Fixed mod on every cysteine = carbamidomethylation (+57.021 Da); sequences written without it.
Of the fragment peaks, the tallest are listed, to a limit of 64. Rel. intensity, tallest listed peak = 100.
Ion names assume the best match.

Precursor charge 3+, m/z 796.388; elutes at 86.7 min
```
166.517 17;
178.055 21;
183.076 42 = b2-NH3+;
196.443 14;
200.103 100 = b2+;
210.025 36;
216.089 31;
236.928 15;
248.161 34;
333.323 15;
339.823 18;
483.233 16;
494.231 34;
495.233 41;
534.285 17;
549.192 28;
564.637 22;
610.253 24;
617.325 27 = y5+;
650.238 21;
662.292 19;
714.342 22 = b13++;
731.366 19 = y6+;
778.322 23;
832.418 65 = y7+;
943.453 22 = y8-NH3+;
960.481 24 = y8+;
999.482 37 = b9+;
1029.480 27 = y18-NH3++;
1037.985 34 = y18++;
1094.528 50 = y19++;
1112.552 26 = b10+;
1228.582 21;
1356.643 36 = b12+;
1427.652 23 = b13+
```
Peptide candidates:
1) AQLDESRQALEDAQTNNNLEK (90%)
Mods: none; Chemical formula: C96H159N31O40; Calculated mass: 2386.1361 Da; Explained intensity: 54%; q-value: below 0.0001; Protein match: Chaperone protein ClpB (clpB, Q99VB5); Location: 476-496; Precursor neutral mass: 2386.142 Da; Residues whose order the peaks leave open: A1-Q2, D4-A9, E11-D12, N17-K21

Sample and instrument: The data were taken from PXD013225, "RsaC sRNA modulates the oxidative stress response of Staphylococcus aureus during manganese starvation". Organism of origin: Staphylococcus aureus. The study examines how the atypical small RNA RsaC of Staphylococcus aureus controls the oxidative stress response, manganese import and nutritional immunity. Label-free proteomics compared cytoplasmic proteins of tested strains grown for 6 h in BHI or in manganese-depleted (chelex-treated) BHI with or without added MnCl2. Sample details: material: cytoplasmic proteins; method: label-free nanoLC-MS/MS. The digest was prepared with trypsin.